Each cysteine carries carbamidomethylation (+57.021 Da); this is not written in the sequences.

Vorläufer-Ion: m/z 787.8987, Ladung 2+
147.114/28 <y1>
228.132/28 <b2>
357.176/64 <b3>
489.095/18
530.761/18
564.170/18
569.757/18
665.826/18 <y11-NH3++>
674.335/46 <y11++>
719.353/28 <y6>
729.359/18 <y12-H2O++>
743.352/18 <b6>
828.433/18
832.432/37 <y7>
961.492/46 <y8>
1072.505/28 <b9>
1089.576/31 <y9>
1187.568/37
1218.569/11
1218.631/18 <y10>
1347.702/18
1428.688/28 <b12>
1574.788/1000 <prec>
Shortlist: {"VQEEKELSEDQLK": "99%"}
PTMs: none
Formula: C66H111N17O27
Calculated monoisotopic mass: 1573.7835 Da
Precursor error: -0.4 ppm
Explained intensity: 90%
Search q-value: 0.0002
Residues whose order the peaks leave open: V1-Q2, S8-E9, D10-L12

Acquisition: Recorded for this sample: organism: Schwanniomyces etchellsii; strain: CECT 11406; material: yeast cells. Protein cleavage by trypsin. Analysis was carried out on TripleTOF 6600+.